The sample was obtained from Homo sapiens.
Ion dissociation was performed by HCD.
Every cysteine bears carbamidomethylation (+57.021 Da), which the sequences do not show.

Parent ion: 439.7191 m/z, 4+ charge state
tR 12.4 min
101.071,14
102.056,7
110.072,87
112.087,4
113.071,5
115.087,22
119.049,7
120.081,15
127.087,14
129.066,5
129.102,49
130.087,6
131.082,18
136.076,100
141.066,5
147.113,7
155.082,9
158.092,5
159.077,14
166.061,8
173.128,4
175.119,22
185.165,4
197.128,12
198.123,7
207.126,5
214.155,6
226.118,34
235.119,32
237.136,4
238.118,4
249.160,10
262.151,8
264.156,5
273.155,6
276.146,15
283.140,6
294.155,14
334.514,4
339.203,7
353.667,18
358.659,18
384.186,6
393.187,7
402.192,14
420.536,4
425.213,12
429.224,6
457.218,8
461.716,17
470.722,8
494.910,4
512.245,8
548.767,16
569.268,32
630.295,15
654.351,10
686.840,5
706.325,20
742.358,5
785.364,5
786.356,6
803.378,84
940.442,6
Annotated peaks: 175.119 (y1 +R), 262.151 (y2 +S), 425.213 (y3 +Y), 512.245 (y4 +S), 569.268 (y5 +G), 706.325 (y6 +H), 353.667 (y6²⁺), 803.378 (y7 +P), 402.192 (y7²⁺), 940.442 (y8 +H), 470.722 (y8²⁺), 548.767 (y10²⁺ +GV), 630.295 (y11²⁺ +Y), 420.536 (y11³⁺), 686.840 (y12²⁺ +L), 159.077 (b2 +TG), 384.186 (b4 +PQ), 158.092 (y1-NH3), 785.364 (y7-H2O), 786.356 (y7-NH3), 393.187 (y7-H2O²⁺), 461.716 (y8-H2O²⁺), 742.358 (y13-NH3²⁺), 141.066 (b2-H2O), 238.118 (b3-H2O), 131.082 (a2), 127.087 (int GP-CO), 155.082 (int GP), 198.123 (int PQ-CO), 226.118 (int PQ), 235.119 (int HP), 237.136 (int VH), 283.140 (int GPQ), 294.155 (int GVH), 339.203 (int PQL), 457.218 (int YGVH), 101.071 (Q immonium), 110.072 (H immonium), 112.087 (R-NH3 immonium), 136.076 (Y immonium)
Rank 1: TGPQLYGVHPHGSYSR (0.99)
Monoisotopic mass: 1754.8489 Da
Precursor error: -0.9 ppm
Backbone bonds with an ion: 12 of 15
Organism: Homo sapiens
Measured neutral mass: 1754.847 Da
Order not shown by the fragments: T1-G2, P3-Q4, G7-V8